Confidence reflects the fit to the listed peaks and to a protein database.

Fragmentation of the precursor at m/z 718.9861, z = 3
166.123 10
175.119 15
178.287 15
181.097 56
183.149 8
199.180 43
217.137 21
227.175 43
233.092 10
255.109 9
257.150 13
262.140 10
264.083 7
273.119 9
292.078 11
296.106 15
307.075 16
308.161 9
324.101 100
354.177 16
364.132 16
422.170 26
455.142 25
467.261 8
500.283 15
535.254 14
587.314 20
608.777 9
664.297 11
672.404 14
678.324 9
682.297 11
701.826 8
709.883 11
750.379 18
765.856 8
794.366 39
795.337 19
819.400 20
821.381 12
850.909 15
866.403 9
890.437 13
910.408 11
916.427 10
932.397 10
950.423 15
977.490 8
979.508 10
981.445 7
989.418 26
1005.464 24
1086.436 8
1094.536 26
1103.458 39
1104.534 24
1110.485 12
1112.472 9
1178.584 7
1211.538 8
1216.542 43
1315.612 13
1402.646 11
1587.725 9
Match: YC[+57.0215]MIGGASVINGHMEIC[+57.0215]DK (99%)
PTMs: carbamidomethylation on C2 and carbamidomethylation on C17
Theoretical neutral mass: 2153.9366 Da
Precursor error: -0.1 ppm
Protein's organism: Escherichia coli
Fragment annotation: 262.140: y2 | 264.083: int. C[+57.0215]M-CO | 273.119: int. GGAS | 292.078: int. C[+57.0215]M | 296.106: a2 | 324.101: b2 | 422.170: y3 | 455.142: b3 | 535.254: y4 | 608.777: y10++ | 664.297: y5 | 701.826: y12++ | 765.856: y14++ | 794.366: y15++ | 795.337: y6 | 850.909: y16++ | 916.427: y17++ | 932.397: y7 | 989.418: y8 | 1086.436: y9-NH3 | 1103.458: y9 | 1216.542: y10 | 1315.612: y11 | 1402.646: y12 | 1587.725: y15

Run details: Material from Escherichia coli was analysed. The sample: run type: fraction series; strain: K12; material: affinity pull-down eluate from cell lysate; genotype: SPA-tagged nusG; treatment: anti-FLAG pull-down, bait NusG; extract: sulfo-SDA crosslinked tryptic peptides, peptide size exclusion fraction; fraction: SEC fraction 10. Protein digestion was performed with trypsin. Spectra from Orbitrap Fusion Lumos.